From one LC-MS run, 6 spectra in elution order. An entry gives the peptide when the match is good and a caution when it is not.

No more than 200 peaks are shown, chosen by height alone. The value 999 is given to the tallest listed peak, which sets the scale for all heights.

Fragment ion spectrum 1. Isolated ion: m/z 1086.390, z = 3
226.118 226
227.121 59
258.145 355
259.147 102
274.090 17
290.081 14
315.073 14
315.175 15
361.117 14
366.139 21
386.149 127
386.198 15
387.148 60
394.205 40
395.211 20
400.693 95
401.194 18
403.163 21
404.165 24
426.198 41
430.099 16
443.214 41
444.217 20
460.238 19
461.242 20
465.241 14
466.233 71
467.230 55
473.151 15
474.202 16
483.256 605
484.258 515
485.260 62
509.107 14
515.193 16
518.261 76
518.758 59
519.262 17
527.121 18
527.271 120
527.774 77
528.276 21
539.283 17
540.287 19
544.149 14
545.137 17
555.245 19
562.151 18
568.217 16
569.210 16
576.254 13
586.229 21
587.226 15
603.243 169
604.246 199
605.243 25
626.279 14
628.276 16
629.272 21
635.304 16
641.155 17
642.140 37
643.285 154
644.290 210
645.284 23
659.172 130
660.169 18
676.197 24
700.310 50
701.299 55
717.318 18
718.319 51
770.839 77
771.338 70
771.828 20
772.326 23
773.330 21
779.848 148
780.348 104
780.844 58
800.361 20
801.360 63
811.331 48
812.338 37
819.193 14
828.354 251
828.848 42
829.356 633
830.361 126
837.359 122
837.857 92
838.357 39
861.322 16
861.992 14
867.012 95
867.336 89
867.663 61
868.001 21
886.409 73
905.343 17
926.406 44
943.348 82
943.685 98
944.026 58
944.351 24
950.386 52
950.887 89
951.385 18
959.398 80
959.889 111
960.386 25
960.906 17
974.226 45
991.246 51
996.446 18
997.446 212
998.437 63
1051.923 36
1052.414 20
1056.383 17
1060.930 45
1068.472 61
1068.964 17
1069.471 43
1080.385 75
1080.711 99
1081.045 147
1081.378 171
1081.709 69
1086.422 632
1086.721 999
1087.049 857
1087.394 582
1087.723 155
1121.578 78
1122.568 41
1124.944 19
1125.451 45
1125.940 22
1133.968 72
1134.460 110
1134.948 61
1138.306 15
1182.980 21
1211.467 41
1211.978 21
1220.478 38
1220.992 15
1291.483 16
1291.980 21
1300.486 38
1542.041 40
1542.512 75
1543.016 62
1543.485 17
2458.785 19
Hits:
1. C[+57.0215]N[-17.0265]GDNDC[+57.0215]GDFSDEDDC[+57.0215]ESEPRPPC[+57.0215]RDR, 0.25
2. C[+57.0215]NGDN[-17.0265]DC[+57.0215]GDFSDEDDC[+57.0215]ESEPRPPC[+57.0215]RDR, 0.15
The site of the modification is ambiguous.
Fragment ions under the best match: b3 at 315.07; y6 2+ at 400.69; y6 2+ iso1 at 401.19; b4 at 430.10; y8-H2O 2+ at 518.26; y8-H2O 2+ iso1 at 518.76; y8-H2O 2+ iso2 at 519.26; b5-NH3 at 527.12; y8 2+ at 527.27; y8 2+ iso1 at 527.77; y8 2+ iso2 at 528.28; b5 at 544.15; y10 2+ at 635.30; b6-H2O at 641.16; b6-NH3 at 642.14; b6 at 659.17; y12-H2O 2+ at 770.84; y12-H2O 2+ iso1 at 771.34; y12 2+ at 779.85; y12 2+ iso1 at 780.35; y12 2+ iso2 at 780.84; b7 at 819.19; y13-H2O 2+ at 828.35; y13 2+ at 837.36; y13 2+ iso1 at 837.86; y13 2+ iso2 at 838.36; y15-H2O 2+ at 950.39; y15-NH3 2+ at 950.89; y15-NH3 2+ iso1 at 951.39; y15 2+ at 959.40; b9-NH3 at 974.23; b9 at 991.25; y17-NH3 2+ at 1051.92; parent-H2O 3+ at 1080.39; parent-H2O 3+ iso1 at 1080.71; parent-H2O 3+ iso2 at 1081.05; parent-H2O 3+ iso3 at 1081.38; y18-H2O 2+ at 1124.94; y18-NH3 2+ at 1125.45; y18 2+ at 1133.97; b10 at 1138.31; y19-NH3 2+ at 1182.98; y20-NH3 2+ at 1211.47; y20-NH3 2+ iso1 at 1211.98; y21-NH3 2+ at 1291.48; y21-NH3 2+ iso1 at 1291.98; b26 2+ at 1542.04

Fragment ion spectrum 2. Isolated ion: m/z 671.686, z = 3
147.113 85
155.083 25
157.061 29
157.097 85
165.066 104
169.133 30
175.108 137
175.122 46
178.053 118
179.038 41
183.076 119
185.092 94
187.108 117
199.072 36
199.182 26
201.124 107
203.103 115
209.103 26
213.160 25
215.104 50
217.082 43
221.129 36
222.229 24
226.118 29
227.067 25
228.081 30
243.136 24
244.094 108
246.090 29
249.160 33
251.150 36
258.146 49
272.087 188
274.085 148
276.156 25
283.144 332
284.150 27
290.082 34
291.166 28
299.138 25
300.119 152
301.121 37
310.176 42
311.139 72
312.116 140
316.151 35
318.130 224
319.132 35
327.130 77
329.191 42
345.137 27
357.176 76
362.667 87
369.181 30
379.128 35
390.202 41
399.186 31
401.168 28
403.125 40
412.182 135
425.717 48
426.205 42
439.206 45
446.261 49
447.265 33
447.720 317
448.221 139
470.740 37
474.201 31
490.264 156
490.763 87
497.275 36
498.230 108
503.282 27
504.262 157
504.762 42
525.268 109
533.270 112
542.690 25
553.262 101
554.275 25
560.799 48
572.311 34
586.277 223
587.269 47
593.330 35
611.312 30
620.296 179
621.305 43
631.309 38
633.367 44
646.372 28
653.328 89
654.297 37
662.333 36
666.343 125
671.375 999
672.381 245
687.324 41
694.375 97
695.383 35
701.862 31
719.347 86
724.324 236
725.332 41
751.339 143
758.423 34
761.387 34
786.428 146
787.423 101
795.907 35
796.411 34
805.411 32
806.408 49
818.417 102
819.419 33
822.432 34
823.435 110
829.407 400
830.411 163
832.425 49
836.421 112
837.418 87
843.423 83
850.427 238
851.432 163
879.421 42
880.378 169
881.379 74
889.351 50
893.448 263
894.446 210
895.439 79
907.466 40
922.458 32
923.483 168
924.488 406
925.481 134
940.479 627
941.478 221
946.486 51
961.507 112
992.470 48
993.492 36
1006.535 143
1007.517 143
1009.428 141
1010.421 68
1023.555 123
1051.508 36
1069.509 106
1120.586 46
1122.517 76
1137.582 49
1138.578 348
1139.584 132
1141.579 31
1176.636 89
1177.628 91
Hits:
1. KAEEEHLGILGPQLHADVG, 0.99
Fragment ions: y2-H2O at 157.10; y2 at 175.11; b6 2+ at 362.67; b8-NH3 2+ at 439.21; b8 2+ at 447.72; b8 2+ iso1 at 448.22; y5 at 498.23; b9 2+ at 504.26; b9 2+ iso1 at 504.76; b10 2+ at 560.80; b5 at 587.27; y6 at 611.31; b13 2+ at 701.86; b6 at 724.32; b6 iso1 at 725.33; b14 2+ at 758.42; y8-H2O at 818.42; y8-H2O iso1 at 819.42; y8 at 836.42; y8 iso1 at 837.42; y9 at 893.45; y9 iso1 at 894.45; y17 2+ at 907.47; y10 at 1006.54; b9 at 1007.52; b10 at 1120.59; y12 at 1176.64; b11 at 1177.63

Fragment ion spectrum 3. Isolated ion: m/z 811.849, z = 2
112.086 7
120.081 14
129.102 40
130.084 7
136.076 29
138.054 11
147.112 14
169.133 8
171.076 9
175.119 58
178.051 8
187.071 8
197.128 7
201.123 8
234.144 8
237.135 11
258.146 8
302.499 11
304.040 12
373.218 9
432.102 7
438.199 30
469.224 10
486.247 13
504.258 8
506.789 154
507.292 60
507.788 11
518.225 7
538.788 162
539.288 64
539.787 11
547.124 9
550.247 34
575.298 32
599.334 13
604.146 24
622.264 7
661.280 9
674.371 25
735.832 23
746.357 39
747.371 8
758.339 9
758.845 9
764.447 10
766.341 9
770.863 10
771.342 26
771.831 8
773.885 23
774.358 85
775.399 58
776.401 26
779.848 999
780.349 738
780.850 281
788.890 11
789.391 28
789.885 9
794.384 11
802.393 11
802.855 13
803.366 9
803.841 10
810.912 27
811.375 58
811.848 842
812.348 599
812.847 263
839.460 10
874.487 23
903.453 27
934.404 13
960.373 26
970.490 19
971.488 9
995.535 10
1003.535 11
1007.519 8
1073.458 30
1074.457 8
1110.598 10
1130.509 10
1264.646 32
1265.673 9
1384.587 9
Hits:
1. C[+39.9949]C[+57.0215]QDGVTRLPM[+15.9949]MR, 0.45
2. C[+39.9949]C[+57.0215]QDGVTRLPMM[+15.9949]R, 0.40
The site of the modification is ambiguous.
Fragment ions under the best match: immonium R-NH3 at 112.09; y1 at 175.12; b2 at 304.04; b3 at 432.10; y4-CH4SO at 486.25; y9-CH4SO 2+ at 506.79; y9-CH4SO 2+ iso1 at 507.29; y9 2+ at 538.79; y9 2+ iso1 at 539.29; y9 2+ iso2 at 539.79; b4 at 547.12; y4 at 550.25; y5-CH4SO at 599.33; b5 at 604.15; parent-CH4SO 2+ at 779.85; parent-CH4SO 2+ iso1 at 780.35; parent-CH4SO 2+ iso2 at 780.85; y6-NH3 at 802.39; parent-H2O 2+ at 802.86; parent 2+ at 811.85; parent 2+ iso1 at 812.35; parent 2+ iso2 at 812.85; y7-NH3 at 903.45; b8 at 960.37; b9 at 1073.46; b9 iso1 at 1074.46; b12-CH4SO at 1384.59

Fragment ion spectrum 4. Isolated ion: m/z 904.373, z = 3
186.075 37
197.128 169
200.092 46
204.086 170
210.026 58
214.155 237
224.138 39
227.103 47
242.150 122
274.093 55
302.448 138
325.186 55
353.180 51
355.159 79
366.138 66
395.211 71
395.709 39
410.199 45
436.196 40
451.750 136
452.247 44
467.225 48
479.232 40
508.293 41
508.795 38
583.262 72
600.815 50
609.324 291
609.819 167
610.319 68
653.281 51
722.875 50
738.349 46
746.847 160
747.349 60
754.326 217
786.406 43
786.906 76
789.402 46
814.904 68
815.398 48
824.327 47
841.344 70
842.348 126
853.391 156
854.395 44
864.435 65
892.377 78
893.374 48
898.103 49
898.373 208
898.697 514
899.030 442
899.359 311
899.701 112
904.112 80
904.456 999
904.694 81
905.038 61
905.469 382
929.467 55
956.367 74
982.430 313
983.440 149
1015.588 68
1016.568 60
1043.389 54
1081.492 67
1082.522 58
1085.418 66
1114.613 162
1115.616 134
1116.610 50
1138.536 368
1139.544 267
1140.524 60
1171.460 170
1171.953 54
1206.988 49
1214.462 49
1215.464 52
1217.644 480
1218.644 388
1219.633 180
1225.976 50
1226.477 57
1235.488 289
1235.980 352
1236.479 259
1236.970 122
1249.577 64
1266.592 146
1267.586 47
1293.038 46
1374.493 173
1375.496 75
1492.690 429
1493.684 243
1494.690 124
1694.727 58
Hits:
1. QLGAGSIEEC[+57.0215]AAKC[+57.0215]EEDEEFTC[+57.0215]R with a sodium ion in place of a proton (+21.982 Da); the site is not settled, 0.40
Fragment ions: a2 at 214.16; b2-H2O at 224.14; b2 at 242.15; b4-NH3 at 353.18; b5-NH3 at 410.20; y3 at 436.20; y4 at 583.26; b7-H2O at 609.32; y6-NH3 at 824.33; y6 at 841.34; parent-H2O 3+ at 898.37; parent-NH3 3+ at 898.70; parent-NH3 3+ iso1 at 899.03; parent-NH3 3+ iso2 at 899.36; parent-NH3 3+ iso3 at 899.70; y7 at 956.37; y8 at 1085.42; y19 2+ at 1171.46; y19 2+ iso1 at 1171.95; y20 2+ at 1206.99; y9 at 1214.46; y9 iso1 at 1215.46; y21 2+ at 1235.49; y21 2+ iso1 at 1235.98; y21 2+ iso2 at 1236.48; y21 2+ iso3 at 1236.97; y10 at 1374.49; y10 iso1 at 1375.50

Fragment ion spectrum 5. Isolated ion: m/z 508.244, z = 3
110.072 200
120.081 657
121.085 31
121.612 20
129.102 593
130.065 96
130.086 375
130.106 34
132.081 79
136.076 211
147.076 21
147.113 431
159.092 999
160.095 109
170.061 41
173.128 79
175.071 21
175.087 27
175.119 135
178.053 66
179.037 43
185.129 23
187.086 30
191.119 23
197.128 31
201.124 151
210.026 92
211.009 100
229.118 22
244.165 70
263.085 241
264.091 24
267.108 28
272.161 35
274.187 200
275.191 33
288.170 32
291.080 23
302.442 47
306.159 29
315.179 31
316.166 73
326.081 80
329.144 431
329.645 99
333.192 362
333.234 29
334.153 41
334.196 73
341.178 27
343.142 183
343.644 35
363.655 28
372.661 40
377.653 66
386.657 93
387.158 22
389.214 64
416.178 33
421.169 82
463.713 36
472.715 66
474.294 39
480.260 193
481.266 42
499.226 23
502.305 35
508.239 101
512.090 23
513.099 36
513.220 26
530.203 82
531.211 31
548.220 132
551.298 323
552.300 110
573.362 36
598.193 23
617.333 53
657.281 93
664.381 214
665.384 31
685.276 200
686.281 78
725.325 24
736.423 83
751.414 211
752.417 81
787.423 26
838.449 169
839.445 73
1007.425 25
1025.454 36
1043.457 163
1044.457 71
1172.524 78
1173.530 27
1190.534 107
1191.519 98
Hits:
1. C[+39.9949]FKEHSSLAFWK, 0.75
Fragment ions: immonium H at 110.07; immonium F at 120.08; immonium F iso1 at 121.09; y1-H2O at 129.10; y1-NH3 at 130.09; y1-H2O iso1 at 130.11; internal SS-CO at 147.08; y1 at 147.11; immonium W at 159.09; immonium W iso1 at 160.10; internal SL-CO at 173.13; internal SS at 175.07; internal LA at 185.13; internal SL at 201.12; a2 at 263.09; a2 iso1 at 264.09; internal EH at 267.11; internal SLA at 272.16; b2 at 291.08; internal FW-CO at 306.16; y2-H2O at 315.18; y2-NH3 at 316.17; y2 at 333.19; internal FW at 334.15; y2 iso1 at 334.20; b5 2+ at 343.14; b5 2+ iso1 at 343.64; b6-H2O 2+ at 377.65; b6 2+ at 386.66; b6 2+ iso1 at 387.16; b7-H2O 2+ at 421.17; y3 at 480.26; y3 iso1 at 481.27; b4-H2O at 530.20; b4-H2O iso1 at 531.21; b4 at 548.22; y4 at 551.30; y4 iso1 at 552.30; a5 at 657.28; y5 at 664.38; y5 iso1 at 665.38; b5 at 685.28; b5 iso1 at 686.28; y6 at 751.41; y6 iso1 at 752.42; y7 at 838.45; y7 iso1 at 839.45; b9-H2O at 1025.45; b9 at 1043.46; b9 iso1 at 1044.46; b10-H2O at 1172.52; b10-H2O iso1 at 1173.53; b10 at 1190.53

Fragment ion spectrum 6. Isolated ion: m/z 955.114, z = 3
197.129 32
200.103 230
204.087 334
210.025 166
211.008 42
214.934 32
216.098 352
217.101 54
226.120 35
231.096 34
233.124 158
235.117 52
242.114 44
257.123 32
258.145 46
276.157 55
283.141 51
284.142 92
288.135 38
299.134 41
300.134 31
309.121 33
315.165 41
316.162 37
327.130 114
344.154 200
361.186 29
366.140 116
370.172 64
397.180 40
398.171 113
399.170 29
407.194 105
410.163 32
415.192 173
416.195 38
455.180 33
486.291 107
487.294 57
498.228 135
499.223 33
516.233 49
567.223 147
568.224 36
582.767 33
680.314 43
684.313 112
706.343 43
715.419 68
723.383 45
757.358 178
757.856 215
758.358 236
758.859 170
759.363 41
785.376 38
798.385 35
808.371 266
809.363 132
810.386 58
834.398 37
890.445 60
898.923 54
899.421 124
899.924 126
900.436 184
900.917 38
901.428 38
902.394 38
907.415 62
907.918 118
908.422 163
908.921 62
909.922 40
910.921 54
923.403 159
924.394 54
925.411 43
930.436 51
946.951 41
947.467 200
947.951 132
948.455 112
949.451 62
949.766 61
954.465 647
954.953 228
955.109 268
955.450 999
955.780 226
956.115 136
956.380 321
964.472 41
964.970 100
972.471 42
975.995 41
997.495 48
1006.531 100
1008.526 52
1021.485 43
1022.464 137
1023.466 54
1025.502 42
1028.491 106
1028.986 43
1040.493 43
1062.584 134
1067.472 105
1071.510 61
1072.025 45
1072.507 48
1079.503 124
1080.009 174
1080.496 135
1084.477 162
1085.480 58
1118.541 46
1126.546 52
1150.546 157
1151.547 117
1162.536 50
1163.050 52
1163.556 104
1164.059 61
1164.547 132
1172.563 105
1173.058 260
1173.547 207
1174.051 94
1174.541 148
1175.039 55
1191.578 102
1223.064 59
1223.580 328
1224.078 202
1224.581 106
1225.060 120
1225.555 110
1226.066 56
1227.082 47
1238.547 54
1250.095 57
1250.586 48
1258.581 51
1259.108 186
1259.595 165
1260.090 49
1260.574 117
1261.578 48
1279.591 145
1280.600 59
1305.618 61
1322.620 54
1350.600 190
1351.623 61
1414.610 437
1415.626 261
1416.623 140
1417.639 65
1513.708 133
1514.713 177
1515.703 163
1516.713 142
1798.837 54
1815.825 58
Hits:
1. SGAQATWTELPWPHEKVDGALC[+57.0215]MEK, carrying a sodium ion in place of a proton (+21.982 Da) at an undetermined site, 0.90
Fragment ions: b3 at 216.10; b3 iso1 at 217.10; internal GAQ at 257.12; y2-H2O at 258.15; y2 at 276.16; a4 at 316.16; b4-NH3 at 327.13; b4 at 344.15; b5-H2O at 397.18; b5-NH3 at 398.17; b5-NH3 iso1 at 399.17; y3 at 407.19; b5 at 415.19; b5 iso1 at 416.20; b6-H2O at 498.23; b6-NH3 at 499.22; b6 at 516.23; y4 at 567.22; y4 iso1 at 568.22; y5 at 680.31; b7-H2O at 684.31; y13 2+ at 757.36; y13 2+ iso1 at 757.86; y13 2+ iso2 at 758.36; y13 2+ iso3 at 758.86; y7 at 808.37; y15 2+ at 898.92; y8 at 923.40; y16-NH3 2+ at 946.95; parent 3+ at 955.11; y9 at 1022.46; y9 iso1 at 1023.47; b18 2+ at 1028.49; b18 2+ iso1 at 1028.99; b10 at 1067.47; y10 at 1150.55; y10 iso1 at 1151.55; b11 at 1164.55; y20 2+ at 1225.06; y20 2+ iso1 at 1225.56; y20 2+ iso2 at 1226.07; y21 2+ at 1260.57; y11 at 1279.59; y11 iso1 at 1280.60; b12 at 1350.60; y23-NH3 2+ at 1351.62; y13 at 1513.71; y13 iso1 at 1514.71; y13 iso2 at 1515.70; y13 iso3 at 1516.71

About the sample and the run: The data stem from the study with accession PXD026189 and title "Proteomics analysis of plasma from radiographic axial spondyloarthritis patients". Sample from Homo sapiens. Plasma depleted of six abundant proteins (Hu6 affinity cartridge), short SDS-PAGE migration, single band excised, trypsin digestion, label-free LC-MS/MS on Q Exactive HF. The sample: material: depleted plasma; time: baseline; treatment: none (pre-treatment); clinical group: axial spondyloarthritis, non-responder. The proteins had been digested by trypsin. The data come from Q Exactive HF.